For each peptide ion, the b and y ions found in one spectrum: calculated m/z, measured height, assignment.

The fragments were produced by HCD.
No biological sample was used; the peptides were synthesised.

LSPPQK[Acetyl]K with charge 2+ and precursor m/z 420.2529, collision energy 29
147.113 (rel. int. 2) = y1
201.123 (rel. int. 10) = b2
271.668 (rel. int. 8) = y4++
317.218 (rel. int. 5) = y2
320.195 (rel. int. 100) = y5++
363.711 (rel. int. 2) = y6++
445.277 (rel. int. 2) = y3
542.330 (rel. int. 37) = y4
639.382 (rel. int. 40) = y5
726.414 (rel. int. 4) = y6

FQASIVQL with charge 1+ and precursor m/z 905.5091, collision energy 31
260.160 (rel. int. 20) = y2
276.134 (rel. int. 100) = b2
347.171 (rel. int. 51) = b3
359.229 (rel. int. 13) = y3
434.203 (rel. int. 34) = b4
472.313 (rel. int. 1) = y4
547.287 (rel. int. 19) = b5
646.356 (rel. int. 11) = b6
774.414 (rel. int. 4) = b7

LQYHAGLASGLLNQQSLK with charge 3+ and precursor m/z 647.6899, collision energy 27
147.113 (rel. int. 12) = y1
242.150 (rel. int. 9) = b2
260.197 (rel. int. 6) = y2
347.229 (rel. int. 15) = y3
359.198 (rel. int. 5) = y6++
392.211 (rel. int. 3) = b7++
405.213 (rel. int. 2) = b3
415.740 (rel. int. 20) = y7++
427.730 (rel. int. 5) = b8++
471.246 (rel. int. 5) = b9++
472.282 (rel. int. 6) = y8++
475.287 (rel. int. 14) = y4
499.756 (rel. int. 22) = b10++
500.793 (rel. int. 3) = y9++
544.309 (rel. int. 4) = y10++
556.298 (rel. int. 17) = b11++
603.346 (rel. int. 19) = y5
612.840 (rel. int. 4) = b12++
613.309 (rel. int. 9) = b5
669.862 (rel. int. 2) = b13++
670.331 (rel. int. 6) = b6
717.389 (rel. int. 100) = y6
733.891 (rel. int. 4) = b14++
768.928 (rel. int. 1) = y15++
783.415 (rel. int. 13) = b7
797.920 (rel. int. 2) = b15++
830.473 (rel. int. 68) = y7
841.436 (rel. int. 8) = b16++
850.460 (rel. int. 4) = y16++
854.452 (rel. int. 18) = b8
914.489 (rel. int. 1) = y17++
941.484 (rel. int. 6) = b9
943.557 (rel. int. 7) = y8
998.505 (rel. int. 42) = b10
1000.579 (rel. int. 10) = y9
1087.611 (rel. int. 8) = y10
1111.589 (rel. int. 33) = b11
1158.648 (rel. int. 1) = y11
1224.674 (rel. int. 4) = b12

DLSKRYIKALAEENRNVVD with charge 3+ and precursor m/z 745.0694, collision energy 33
134.045 (rel. int. 10) = y1
229.118 (rel. int. 19) = b2
233.113 (rel. int. 28) = y2
316.150 (rel. int. 3) = b3
382.208 (rel. int. 2) = b6++
438.751 (rel. int. 7) = b7++
502.798 (rel. int. 70) = b8++
538.317 (rel. int. 80) = b9++
594.859 (rel. int. 83) = b10++
602.326 (rel. int. 7) = y5
630.377 (rel. int. 50) = b11++
679.357 (rel. int. 6) = y12++
694.898 (rel. int. 19) = b12++
716.369 (rel. int. 36) = y6
759.420 (rel. int. 11) = b13++
763.410 (rel. int. 10) = b6
816.441 (rel. int. 2) = b14++
845.411 (rel. int. 37) = y7
876.494 (rel. int. 28) = b7
895.481 (rel. int. 3) = y15++
951.513 (rel. int. 62) = b16++
959.529 (rel. int. 3) = y16++
974.454 (rel. int. 68) = y8
1001.047 (rel. int. 52) = b17++
1003.045 (rel. int. 20) = y17++
1004.589 (rel. int. 20) = b8
1045.491 (rel. int. 100) = y9
1050.582 (rel. int. 6) = b18++
1075.626 (rel. int. 14) = b9
1158.575 (rel. int. 34) = y10
1188.710 (rel. int. 2) = b10
1229.612 (rel. int. 26) = y11
1357.707 (rel. int. 4) = y12

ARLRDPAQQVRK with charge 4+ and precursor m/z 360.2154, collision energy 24
303.214 (rel. int. 14) = y2
306.682 (rel. int. 100) = b5++
355.209 (rel. int. 29) = b6++
390.727 (rel. int. 64) = b7++
402.282 (rel. int. 29) = y3
413.748 (rel. int. 43) = y7++
431.250 (rel. int. 14) = b11+++
454.757 (rel. int. 43) = b8++
518.786 (rel. int. 14) = b9++
530.341 (rel. int. 29) = y4

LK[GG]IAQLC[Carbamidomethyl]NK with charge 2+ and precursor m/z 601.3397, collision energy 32
147.113 (rel. int. 19) = y1
261.156 (rel. int. 26) = y2
356.229 (rel. int. 36) = b2
421.186 (rel. int. 33) = y3
469.313 (rel. int. 14) = b3
534.270 (rel. int. 25) = y4
540.350 (rel. int. 3) = b4
544.798 (rel. int. 19) = y8++
662.329 (rel. int. 15) = y5
668.409 (rel. int. 9) = b5
733.366 (rel. int. 73) = y6
781.493 (rel. int. 5) = b6
846.450 (rel. int. 100) = y7
1088.588 (rel. int. 8) = y8

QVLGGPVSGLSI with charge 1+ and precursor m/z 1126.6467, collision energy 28
219.134 (rel. int. 6) = y2
228.134 (rel. int. 11) = b2
341.218 (rel. int. 9) = b3
389.239 (rel. int. 1) = y4
398.240 (rel. int. 4) = b4
476.271 (rel. int. 23) = y5
552.314 (rel. int. 14) = b6
651.382 (rel. int. 66) = b7
672.393 (rel. int. 100) = y7
729.414 (rel. int. 51) = y8
738.414 (rel. int. 39) = b8
786.436 (rel. int. 46) = y9
795.436 (rel. int. 31) = b9
899.520 (rel. int. 61) = y10
908.520 (rel. int. 66) = b10
995.552 (rel. int. 28) = b11
998.588 (rel. int. 3) = y11

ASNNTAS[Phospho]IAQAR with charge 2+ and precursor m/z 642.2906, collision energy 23
175.119 (rel. int. 27) = y1
246.156 (rel. int. 54) = y2
273.119 (rel. int. 10) = b3
374.215 (rel. int. 49) = y3
387.162 (rel. int. 30) = b4
445.252 (rel. int. 100) = y4
488.210 (rel. int. 49) = b5
506.235 (rel. int. 8) = y9++
558.336 (rel. int. 23) = y5
559.247 (rel. int. 21) = b6
563.256 (rel. int. 65) = y10++
606.772 (rel. int. 14) = y11++
725.334 (rel. int. 91) = y6
796.371 (rel. int. 85) = y7
897.419 (rel. int. 54) = y8
910.367 (rel. int. 11) = b9
1011.462 (rel. int. 32) = y9
1038.425 (rel. int. 10) = b10
1109.462 (rel. int. 12) = b11
1125.505 (rel. int. 7) = y10

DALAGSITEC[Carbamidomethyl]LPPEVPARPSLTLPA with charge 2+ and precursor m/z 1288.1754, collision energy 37
187.071 (rel. int. 28) = b2
187.108 (rel. int. 54) = y2
300.155 (rel. int. 72) = b3
300.192 (rel. int. 4) = y3
371.193 (rel. int. 35) = b4
428.214 (rel. int. 22) = b5
515.246 (rel. int. 32) = b6
628.330 (rel. int. 10) = b7
722.912 (rel. int. 7) = y14++
729.378 (rel. int. 9) = b8
854.509 (rel. int. 8) = y8
858.420 (rel. int. 3) = b9
1018.451 (rel. int. 4) = b10
1022.599 (rel. int. 94) = y10
1121.668 (rel. int. 37) = y11
1250.710 (rel. int. 7) = y12
1347.763 (rel. int. 19) = y13
1444.816 (rel. int. 100) = y14
1557.900 (rel. int. 4) = y15

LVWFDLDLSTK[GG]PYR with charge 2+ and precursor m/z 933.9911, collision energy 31
175.119 (rel. int. 12) = y1
213.160 (rel. int. 23) = b2
399.239 (rel. int. 40) = b3
435.235 (rel. int. 72) = y3
546.307 (rel. int. 8) = b4
661.334 (rel. int. 13) = b5
677.373 (rel. int. 12) = y4
734.875 (rel. int. 10) = y11++
774.419 (rel. int. 9) = b6
778.421 (rel. int. 35) = y5
827.915 (rel. int. 48) = y12++
865.453 (rel. int. 90) = y6
889.445 (rel. int. 16) = b7
978.537 (rel. int. 72) = y7
1093.564 (rel. int. 100) = y8
1206.648 (rel. int. 61) = y9
1321.675 (rel. int. 79) = y10
1468.743 (rel. int. 58) = y11
1654.822 (rel. int. 21) = y12

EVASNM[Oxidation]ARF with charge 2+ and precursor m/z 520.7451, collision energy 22
166.086 (rel. int. 10) = y1
229.118 (rel. int. 33) = b2
300.155 (rel. int. 7) = b3
322.187 (rel. int. 11) = y2
327.655 (rel. int. 4) = y5++
371.171 (rel. int. 29) = y6++
387.187 (rel. int. 2) = b4
393.224 (rel. int. 18) = y3
406.690 (rel. int. 76) = y7++
438.206 (rel. int. 3) = b8++
456.224 (rel. int. 5) = y8++
540.260 (rel. int. 17) = y4
654.303 (rel. int. 36) = y5
741.335 (rel. int. 52) = y6
812.372 (rel. int. 100) = y7

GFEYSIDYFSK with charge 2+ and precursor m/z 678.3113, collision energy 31
147.113 (rel. int. 9) = y1
205.097 (rel. int. 100) = b2
234.145 (rel. int. 30) = y2
334.140 (rel. int. 36) = b3
381.213 (rel. int. 37) = y3
430.213 (rel. int. 2) = y7++
497.203 (rel. int. 2) = b4
544.277 (rel. int. 35) = y4
584.235 (rel. int. 2) = b5
659.304 (rel. int. 44) = y5
772.388 (rel. int. 23) = y6
859.420 (rel. int. 62) = y7
1022.483 (rel. int. 47) = y8
1151.526 (rel. int. 21) = y9

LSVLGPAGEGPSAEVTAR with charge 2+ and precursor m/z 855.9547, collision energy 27
175.119 (rel. int. 4) = y1
201.123 (rel. int. 7) = b2
246.156 (rel. int. 3) = y2
300.192 (rel. int. 38) = b3
347.204 (rel. int. 10) = y3
413.276 (rel. int. 10) = b4
446.272 (rel. int. 6) = y4
470.297 (rel. int. 9) = b5
537.265 (rel. int. 2) = y11++
575.315 (rel. int. 6) = y5
621.310 (rel. int. 95) = y13++
638.387 (rel. int. 5) = b7
646.352 (rel. int. 4) = y6
649.820 (rel. int. 100) = y14++
695.409 (rel. int. 2) = b8
706.362 (rel. int. 72) = y15++
755.897 (rel. int. 17) = y16++
799.413 (rel. int. 3) = y17++
824.451 (rel. int. 8) = b9
830.437 (rel. int. 28) = y8
881.473 (rel. int. 4) = b10
887.458 (rel. int. 73) = y9
1016.501 (rel. int. 19) = y10
1065.557 (rel. int. 2) = b12
1073.522 (rel. int. 49) = y11
1144.559 (rel. int. 10) = y12
1241.612 (rel. int. 92) = y13
1265.637 (rel. int. 2) = b14
1298.634 (rel. int. 98) = y14
1364.706 (rel. int. 1) = b15
1411.718 (rel. int. 14) = y15

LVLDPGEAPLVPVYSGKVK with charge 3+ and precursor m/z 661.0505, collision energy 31
147.113 (rel. int. 13) = y1
213.160 (rel. int. 52) = b2
246.181 (rel. int. 2) = y2
326.244 (rel. int. 4) = b3
431.298 (rel. int. 5) = y4
439.261 (rel. int. 42) = y8++
441.271 (rel. int. 10) = b4
518.330 (rel. int. 10) = y5
593.863 (rel. int. 3) = y11++
629.382 (rel. int. 11) = y12++
681.393 (rel. int. 36) = y6
724.388 (rel. int. 9) = b7
770.940 (rel. int. 41) = y15++
780.461 (rel. int. 9) = y7
795.425 (rel. int. 28) = b8
828.454 (rel. int. 5) = y16++
877.514 (rel. int. 100) = y8
884.996 (rel. int. 5) = y17++
892.477 (rel. int. 13) = b9
976.583 (rel. int. 7) = y9
1005.562 (rel. int. 14) = b10
1104.630 (rel. int. 4) = b11
1186.719 (rel. int. 33) = y11
1257.757 (rel. int. 5) = y12